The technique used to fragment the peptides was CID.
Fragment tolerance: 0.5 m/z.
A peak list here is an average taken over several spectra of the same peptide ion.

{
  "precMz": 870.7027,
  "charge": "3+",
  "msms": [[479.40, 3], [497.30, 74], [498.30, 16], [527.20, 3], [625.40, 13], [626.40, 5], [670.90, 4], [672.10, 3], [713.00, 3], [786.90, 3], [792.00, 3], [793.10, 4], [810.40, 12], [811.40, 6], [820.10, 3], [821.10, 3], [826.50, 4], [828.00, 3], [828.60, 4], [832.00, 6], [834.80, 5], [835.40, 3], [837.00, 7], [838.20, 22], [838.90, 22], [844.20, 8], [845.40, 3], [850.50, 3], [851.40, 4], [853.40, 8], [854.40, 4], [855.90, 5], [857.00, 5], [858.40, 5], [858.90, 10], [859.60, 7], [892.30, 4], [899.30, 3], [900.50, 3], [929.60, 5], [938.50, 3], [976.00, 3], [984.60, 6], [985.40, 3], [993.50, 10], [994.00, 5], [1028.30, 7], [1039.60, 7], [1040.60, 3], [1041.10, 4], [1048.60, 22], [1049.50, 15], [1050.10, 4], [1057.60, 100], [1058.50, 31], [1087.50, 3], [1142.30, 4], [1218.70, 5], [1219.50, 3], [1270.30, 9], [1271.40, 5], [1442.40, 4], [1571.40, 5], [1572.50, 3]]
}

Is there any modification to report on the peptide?
Yes, modified as follows: cyclisation to pyroglutamate on E1.

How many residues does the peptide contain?
Peptide length = 23 residues.

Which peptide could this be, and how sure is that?
E(-18.01)DGNEEDKENQGDETQGQQPPQR (99%)

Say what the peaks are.
y4 497.30
y4 iso1 498.30
b5 527.20
y5 625.40
y5 iso1 626.40
y12^2 670.90
y14^2 792.00
y7 810.40
y7 iso1 811.40
b15^2 837.00
b8 899.30
b17^2 929.60
y8 938.50
b18^2 993.50
b9 1028.30
y9 1039.60
y9 iso1 1040.60
b19-H2O^2 1048.60
b19^2 1057.60
b10 1142.30
b22^2 1218.70
b11 1270.30
b11 iso1 1271.40
b13 1442.40

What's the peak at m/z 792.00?
Ion: y14^2. m/z: 792.00. Corresponds to the last 14 residues (NQGDETQGQQPPQR), charge 2+.

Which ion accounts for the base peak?
m/z 1057.60 is due to b19^2, that is, the first 19 residues (EDGNEEDKENQGDETQGQQ), charge 2+.

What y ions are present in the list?
y4, y5, y7, y8, y9, y12 and y14.